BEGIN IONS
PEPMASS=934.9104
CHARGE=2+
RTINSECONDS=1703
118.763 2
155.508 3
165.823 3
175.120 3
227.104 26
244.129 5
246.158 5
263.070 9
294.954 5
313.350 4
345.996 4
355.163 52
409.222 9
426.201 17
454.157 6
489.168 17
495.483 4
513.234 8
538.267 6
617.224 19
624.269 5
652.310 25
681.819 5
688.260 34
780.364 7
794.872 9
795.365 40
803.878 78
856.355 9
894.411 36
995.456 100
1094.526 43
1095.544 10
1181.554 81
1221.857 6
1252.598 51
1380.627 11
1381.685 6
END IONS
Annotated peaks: y_1 at 175.120 | int. PE at 227.104 | y_2 at 246.158 | b_2 at 263.070 | int. PEQ at 355.163 | y_3 at 409.222 | int. PEQA at 426.201 | b_4 at 489.168 | int. PEQAS at 513.234 | y_4 at 538.267 | b_5 at 617.224 | y_5 at 652.310 | y_12-H2O^2 at 681.819 | b_6 at 688.260 | y_6 at 780.364 | y_14-H2O^2 at 794.872 | y_14-NH3^2 at 795.365 | y_14^2 at 803.878 | b_8-H2O at 856.355 | y_7 at 894.411 | y_8 at 995.456 | y_9 at 1094.526 | y_10 at 1181.554 | y_11 at 1252.598
Leading candidate: M(ox)DPEQASVTNQNEYAR
Estimated confidence: 99%
PTMs: oxidation on M1; Monoisotopic mass: 1867.8007 Da; Observed mass: 1867.806 Da; Order not fixed by the main ion series: M1-D2, P3-E4

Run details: The sample was prepared from Homo sapiens. Dissociation method: HCD.